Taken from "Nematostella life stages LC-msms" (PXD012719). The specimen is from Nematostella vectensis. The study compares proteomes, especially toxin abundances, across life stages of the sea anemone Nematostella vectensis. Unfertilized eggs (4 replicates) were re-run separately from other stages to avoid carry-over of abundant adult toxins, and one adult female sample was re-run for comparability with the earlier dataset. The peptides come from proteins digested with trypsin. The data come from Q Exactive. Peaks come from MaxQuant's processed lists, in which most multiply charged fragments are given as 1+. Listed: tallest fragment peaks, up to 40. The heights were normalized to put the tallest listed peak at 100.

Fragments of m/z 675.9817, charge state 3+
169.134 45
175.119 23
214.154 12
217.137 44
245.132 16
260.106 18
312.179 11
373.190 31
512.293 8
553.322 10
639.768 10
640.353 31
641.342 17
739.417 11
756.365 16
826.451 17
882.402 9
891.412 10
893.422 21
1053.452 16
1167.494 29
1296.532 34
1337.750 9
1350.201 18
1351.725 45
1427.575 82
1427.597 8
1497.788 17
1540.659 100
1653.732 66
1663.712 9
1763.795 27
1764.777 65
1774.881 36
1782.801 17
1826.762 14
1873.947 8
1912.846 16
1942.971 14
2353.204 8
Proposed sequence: IMQILMENC(+57.02)HDETVHR
Reliability: secure, 99%
Not ruled out: none in contention
Monoisotopic mass: 2024.9230 Da
Explained intensity: 67%
Cleavages seen: 14 of 15
From protein: Importin N-terminal domain-containing protein (NEMVEDRAFT_v1g182805, A7RWP4)
Peaks accounted for: {"175.119": "y1", "217.137": "a2", "245.132": "b2", "260.106": "int(MQ)", "312.179": "y2", "373.190": "b3", "512.293": "y4", "639.768": "y10-H2O++", "641.342": "y5", "756.365": "y6", "882.402": "y14-H2O++", "891.412": "y14++", "893.422": "y7", "1053.452": "y8", "1167.494": "y9", "1296.532": "y10", "1427.575": "y11", "1540.659": "y12", "1653.732": "y13", "1763.795": "y14-H2O", "1764.777": "y14-NH3", "1912.846": "y15"}